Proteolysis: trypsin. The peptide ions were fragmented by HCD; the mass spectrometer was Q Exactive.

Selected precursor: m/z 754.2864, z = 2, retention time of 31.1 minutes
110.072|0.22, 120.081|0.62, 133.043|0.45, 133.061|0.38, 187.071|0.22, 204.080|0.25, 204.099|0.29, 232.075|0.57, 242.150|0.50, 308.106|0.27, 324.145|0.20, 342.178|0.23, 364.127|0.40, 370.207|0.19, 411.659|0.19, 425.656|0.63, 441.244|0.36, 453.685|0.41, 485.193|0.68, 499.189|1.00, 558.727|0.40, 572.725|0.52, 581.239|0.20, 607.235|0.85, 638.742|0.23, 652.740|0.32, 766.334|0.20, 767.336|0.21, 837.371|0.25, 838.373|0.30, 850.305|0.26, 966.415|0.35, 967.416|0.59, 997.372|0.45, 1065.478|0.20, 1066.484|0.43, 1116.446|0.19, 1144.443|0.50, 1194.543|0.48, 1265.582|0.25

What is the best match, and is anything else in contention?
HWHNDC(+57.02)FFC(+57.02)AN
Assignment confidence: very high, 99%

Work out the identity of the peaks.
110.072 (imm. H) | 120.081 (imm. F) | 133.043 (imm. C(cam)) | 133.061 (y1) | 187.071 (y2-NH3) | 204.099 (y2) | 324.145 (b2) | 364.127 (y3) | 425.656 (b6(2+)) | 499.189 (b7(2+)) | 572.725 (b8(2+)) | 652.740 (b9(2+)) | 850.305 (b6) | 997.372 (b7) | 1116.446 (a8) | 1144.443 (b8)

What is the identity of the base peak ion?
The peak at m/z 499.189 comes from b7(2+), that is, the first 7 residues (HWHNDCF), charge 2+.

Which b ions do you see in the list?
b2, b6, b7, b8 and b9.

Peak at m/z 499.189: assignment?
Ion b7(2+) is the peak at m/z 499.189: the first 7 residues (HWHNDCF), charge 2+.

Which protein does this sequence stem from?
Four and a half LIM domains protein 2 (PSYICH_LOCUS9701, A0A9P0GF47), residues 385 to 395.